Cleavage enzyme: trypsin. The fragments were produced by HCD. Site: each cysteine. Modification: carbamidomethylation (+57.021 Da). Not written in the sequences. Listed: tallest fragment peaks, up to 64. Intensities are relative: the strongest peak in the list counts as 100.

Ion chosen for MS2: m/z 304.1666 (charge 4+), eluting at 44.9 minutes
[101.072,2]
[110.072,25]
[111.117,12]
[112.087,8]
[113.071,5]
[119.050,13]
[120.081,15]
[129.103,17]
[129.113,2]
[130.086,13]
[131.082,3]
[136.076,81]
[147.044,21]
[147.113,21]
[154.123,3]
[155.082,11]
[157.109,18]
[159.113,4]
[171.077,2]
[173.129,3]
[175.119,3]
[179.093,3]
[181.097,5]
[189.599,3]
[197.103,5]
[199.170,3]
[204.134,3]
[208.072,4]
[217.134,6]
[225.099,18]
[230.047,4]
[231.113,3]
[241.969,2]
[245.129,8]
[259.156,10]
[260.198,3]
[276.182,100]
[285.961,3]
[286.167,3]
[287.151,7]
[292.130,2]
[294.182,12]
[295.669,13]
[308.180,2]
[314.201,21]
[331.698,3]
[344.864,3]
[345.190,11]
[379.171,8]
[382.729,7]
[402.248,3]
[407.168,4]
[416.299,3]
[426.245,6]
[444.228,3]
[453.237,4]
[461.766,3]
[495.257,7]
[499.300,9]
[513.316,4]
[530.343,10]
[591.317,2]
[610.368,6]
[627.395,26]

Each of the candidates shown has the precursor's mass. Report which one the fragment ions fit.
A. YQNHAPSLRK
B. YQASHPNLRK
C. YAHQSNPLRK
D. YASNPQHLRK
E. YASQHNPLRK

Candidate B.

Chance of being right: 98%
Ion assignments: immonium Q (101.07); immonium H (110.07); immonium R-NH3 (112.09); y_1-H2O (129.10); immonium R (129.11); y_1-NH3 (130.09); immonium Y (136.08); y_1 (147.11); b_2 (292.13); y_8^3+ (308.18); y_5^2+ (314.20); y_6^2+ (382.73); y_3 (416.30); y_7^2+ (426.25); y_8^2+ (461.77); y_4-NH3 (513.32); y_4 (530.34); y_5-NH3 (610.37); y_5 (627.40)